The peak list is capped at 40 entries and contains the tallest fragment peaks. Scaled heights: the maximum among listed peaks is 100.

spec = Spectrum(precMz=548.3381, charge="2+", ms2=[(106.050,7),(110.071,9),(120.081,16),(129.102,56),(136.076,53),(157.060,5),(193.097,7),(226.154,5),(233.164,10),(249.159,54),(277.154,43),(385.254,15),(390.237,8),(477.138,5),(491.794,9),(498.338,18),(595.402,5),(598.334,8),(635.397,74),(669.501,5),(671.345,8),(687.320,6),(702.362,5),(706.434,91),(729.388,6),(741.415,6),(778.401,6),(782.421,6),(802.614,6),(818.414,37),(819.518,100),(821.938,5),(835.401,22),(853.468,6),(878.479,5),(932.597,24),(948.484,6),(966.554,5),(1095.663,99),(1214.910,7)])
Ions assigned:
819.518 y7
1095.663 p
706.434 y6
635.397 y5
249.159 a2
136.076 imm Y
277.154 b2
932.597 y8
498.338 y4
385.254 y3
110.071 imm H
390.237 b3
598.334 b5
Sequence: YLIAHLPRL (99%)
Molecular formula: C53H86N14O11 | Theoretical neutral mass: 1094.6600 Da | Share of listed intensity explained: 69% | Backbone bonds with an ion: 6 of 8 | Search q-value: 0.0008 | Source protein: Tubulin-specific chaperone E (TBCE, Q15813)

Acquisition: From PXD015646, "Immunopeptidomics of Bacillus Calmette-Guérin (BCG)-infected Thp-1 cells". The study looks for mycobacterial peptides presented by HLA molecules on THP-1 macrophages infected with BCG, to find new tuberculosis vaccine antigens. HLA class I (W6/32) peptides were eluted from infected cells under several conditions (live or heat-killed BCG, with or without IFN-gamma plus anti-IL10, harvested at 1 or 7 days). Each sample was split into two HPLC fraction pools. Conditions of this sample: organism: Homo sapiens infected with Mycobacterium bovis BCG; strain: THP-1; material: macrophage-like cells (PMA-differentiated); treatment: infection with BCG-GFP; extract: HLA class I-bound peptides (W6/32 immunoprecipitation); fraction: pooled odd HPLC fractions. Protease: none. Instrument | Orbitrap Fusion Lumos.